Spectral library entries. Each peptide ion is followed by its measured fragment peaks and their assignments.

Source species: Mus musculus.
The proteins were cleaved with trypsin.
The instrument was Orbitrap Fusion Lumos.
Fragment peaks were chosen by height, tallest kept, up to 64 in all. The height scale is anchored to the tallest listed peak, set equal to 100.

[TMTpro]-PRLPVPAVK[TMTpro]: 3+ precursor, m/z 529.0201
839.578:100 [a5]
1424.910:99
867.574:76 [b5]
718.478:71 [y4]
308.206:55
451.320:50 [y1]
1274.808:48
712.458:46
654.425:39 [b3-NH3]
1035.665:38 [b7]
1264.770:34
550.389:31 [y2]
1134.729:29 [b8]
1106.735:28 [a8]
288.203:27
359.743:25 [y4²⁺]
305.214:24 [intact tag]
1270.790:23
230.170:23
1272.804:23
1007.671:22 [a7]
621.424:22 [y3]
279.688:19 [b2²⁺]
1355.877:19
321.209:19
169.097:18
850.547:18 [b5-NH3]
323.225:18
175.119:17
482.817:14 [b6²⁺]
1262.774:14
768.505:13 [b4]
411.256:12
1056.671:11
914.597:11 [y6]
482.130:11
541.342:11 [b2-NH3]
1280.835:11
1302.807:11
650.314:10
1293.770:10
1152.743:10
337.205:10
110.071:9
729.466:9
141.102:8
1406.880:8
715.855:7
1268.778:7
713.028:7
1257.780:7
1352.873:7
1453.904:7
147.124:7
271.175:6 [b2-NH3²⁺]
334.240:6
232.177:6
222.156:6
643.460:6 [a3]
1298.791:6
1269.802:6
290.183:6
896.463:6
1200.764:6
ID confidence: 0.99

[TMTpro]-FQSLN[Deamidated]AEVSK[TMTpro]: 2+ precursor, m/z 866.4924
895.483:100 [b5]
837.500:92 [y5]
952.527:87 [y6]
451.320:81 [y1]
230.170:78
1713.964:71
452.283:70 [b1]
305.214:68 [intact tag]
538.352:64 [y2]
667.374:60 [b3]
580.342:52 [b2]
780.457:50 [b4]
637.418:39 [y3]
1035.540:36
424.287:34 [a1]
966.520:29 [b6]
1095.562:29 [b7]
1553.824:24
1570.834:23
1152.643:23 [y8]
752.463:21 [a4]
762.447:21 [b4-H2O]
1263.668:20
766.465:20 [y4]
388.288:19
348.167:18
376.251:16
1281.672:16 [b9]
232.177:16
1194.628:15 [b8]
110.071:14
1065.612:13 [y7]
1427.764:12
639.376:12 [a3]
339.167:10
649.364:10 [b3-H2O]
1221.626:10
1280.691:9 [y9]
451.282:9
434.258:8
552.347:8 [a2]
524.322:8
323.224:8
348.254:8
679.432:8
862.531:7
1552.827:7
1500.815:7
920.517:7
1134.621:7
601.401:7
316.114:6 [internal-N[Deamidated]AE]
560.369:6
834.990:6
248.193:6
173.150:6
179.169:6
694.409:6
784.987:6
490.338:6
1540.825:6
797.402:6
953.914:6
420.242:6
ID confidence: 0.99

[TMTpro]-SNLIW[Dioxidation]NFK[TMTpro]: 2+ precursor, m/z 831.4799
619.373:100 [b3]
732.458:77 [b4]
451.320:73 [y1]
506.289:73 [b2]
1501.814:70
230.170:63
930.499:60 [y4]
913.474:48 [y4-NH3]
305.215:45 [intact tag]
591.379:44 [a3]
598.389:37 [y2]
392.247:36 [b1]
1064.572:35 [b6]
712.430:32 [y3]
950.526:30 [b5]
1500.815:30
233.180:27
1211.641:25 [b7]
749.484:23
1043.582:22 [y5]
388.288:20
1487.813:19
704.463:19 [a4]
1484.787:18
1183.643:17 [a7]
1357.737:17
1644.923:13
1270.710:12 [y7]
1036.573:12 [a6]
364.252:12 [a1]
1156.681:11
478.294:11 [a2]
175.119:10
418.298:9
232.177:9
1486.805:9
1483.799:8
922.534:8 [a5]
319.194:8
1229.650:7
110.071:7
362.237:7
1052.527:7
179.170:6
715.438:6 [b4-NH3]
971.440:6
136.076:6
1470.774:6
1277.674:6
967.546:6
193.251:6
723.405:6
516.229:6
1242.686:6
1019.541:5
773.381:5
1130.585:5
1433.795:5
701.340:5
616.739:5
323.226:5
567.345:5
315.165:5
199.616:4
ID confidence: 0.90